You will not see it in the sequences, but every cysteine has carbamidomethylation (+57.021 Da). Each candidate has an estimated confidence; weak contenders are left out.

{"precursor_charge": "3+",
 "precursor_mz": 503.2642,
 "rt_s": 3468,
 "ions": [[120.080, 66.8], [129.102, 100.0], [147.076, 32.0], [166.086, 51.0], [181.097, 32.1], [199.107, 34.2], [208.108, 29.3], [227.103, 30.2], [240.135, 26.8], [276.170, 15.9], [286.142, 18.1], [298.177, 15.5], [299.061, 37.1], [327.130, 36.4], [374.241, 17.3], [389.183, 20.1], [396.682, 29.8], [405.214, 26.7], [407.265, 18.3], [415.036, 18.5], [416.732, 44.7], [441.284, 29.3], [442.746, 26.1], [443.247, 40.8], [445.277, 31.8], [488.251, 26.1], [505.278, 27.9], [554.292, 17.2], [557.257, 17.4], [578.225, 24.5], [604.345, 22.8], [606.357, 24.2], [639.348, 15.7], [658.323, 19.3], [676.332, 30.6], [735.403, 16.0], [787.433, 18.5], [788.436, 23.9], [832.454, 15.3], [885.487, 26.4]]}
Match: FKEPSSPEAQKLF
Chance of being right: 0.99
Modifications: none | Formula: C70H106N16O21 | Theoretical neutral mass: 1506.7718 Da | Error: -0.7 ppm | Share of listed intensity explained: 33% | Protein: F-box only protein 41 (FBXO41, Q8TF61) | Protein positions: 835-847
Ions assigned:
166.086	y1
407.265	y3
606.357	y5
735.403	y6
832.454	y7
416.732	y7^2
276.170	b2
405.214	b3
676.332	b6
658.323	b6-18
441.284	int(AQKL)
554.292	int(PEAQK)
120.080	immonium F

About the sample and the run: Sample origin: Homo sapiens. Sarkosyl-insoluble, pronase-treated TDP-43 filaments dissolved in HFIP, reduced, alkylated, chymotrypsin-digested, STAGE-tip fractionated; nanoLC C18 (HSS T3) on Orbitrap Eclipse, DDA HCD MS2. Enzymatic digestion was performed using chymotrypsin. Fragment spectra were generated by HCD and measured on Orbitrap Eclipse.